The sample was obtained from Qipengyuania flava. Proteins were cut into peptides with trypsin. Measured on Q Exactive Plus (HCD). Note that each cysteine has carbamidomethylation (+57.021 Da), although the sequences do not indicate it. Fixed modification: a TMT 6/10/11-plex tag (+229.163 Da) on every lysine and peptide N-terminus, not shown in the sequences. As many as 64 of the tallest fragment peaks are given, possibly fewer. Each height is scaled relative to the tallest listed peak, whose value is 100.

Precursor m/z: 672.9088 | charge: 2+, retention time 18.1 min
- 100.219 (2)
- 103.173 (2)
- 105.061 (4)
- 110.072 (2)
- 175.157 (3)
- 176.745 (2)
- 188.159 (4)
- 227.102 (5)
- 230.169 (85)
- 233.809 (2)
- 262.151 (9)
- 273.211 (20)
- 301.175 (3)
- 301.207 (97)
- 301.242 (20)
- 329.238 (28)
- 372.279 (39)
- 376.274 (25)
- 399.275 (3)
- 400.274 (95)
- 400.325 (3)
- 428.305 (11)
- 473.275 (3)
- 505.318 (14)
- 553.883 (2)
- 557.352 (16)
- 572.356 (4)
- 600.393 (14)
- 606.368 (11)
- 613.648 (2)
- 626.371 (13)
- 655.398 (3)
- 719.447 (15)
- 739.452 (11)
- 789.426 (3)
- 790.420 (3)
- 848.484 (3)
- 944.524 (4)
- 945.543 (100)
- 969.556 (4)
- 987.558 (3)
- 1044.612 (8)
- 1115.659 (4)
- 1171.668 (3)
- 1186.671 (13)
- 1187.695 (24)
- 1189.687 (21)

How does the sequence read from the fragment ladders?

In neutral form, the 2+ precursor at m/z 672.9088 has a mass of 1343.803 Da.

Here is the y series, read from the C-terminus and starting from water plus a proton (19.018):
y1 376.274: +357.256 = K(+229.16)
y2 505.318: +129.044 = E
y3 606.368: +101.050 = T
y4 719.447: +113.079 = L/I
y5 848.484: +129.037 = E
y6 945.543: +97.059 = P
y7 1044.612: +99.069 = V
Gap between the last y ion and the whole peptide (MH+): 300.20 = A with the terminal +229.16

b ladder as read from the N-terminus, with a proton (1.007) as the base:
b1 301.207: +300.200 = A with the terminal +229.16
b2 400.274: +99.067 = V
b4 626.371: +226.097 = a gap that could be E + P
b5 739.452: +113.081 = L/I
Mass difference, last b ion to MH+ minus H2O: 587.35 = a gap, left open

The peptide AVPELTEK is the match, with a theoretical mass of 1343.807 Da. Note that the steps do not separate L from I.

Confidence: 99%
Assigned peaks: 227.102 [internal-PE] | 230.169 [cleaved tag] | 273.211 [a1] | 301.207 [b1] | 372.279 [a2] | 376.274 [y1] | 400.274 [b2] | 473.275 [y6(2+)] | 505.318 [y2] | 606.368 [y3] | 626.371 [b4] | 719.447 [y4] | 739.452 [b5] | 848.484 [y5] | 945.543 [y6] | 1044.612 [y7]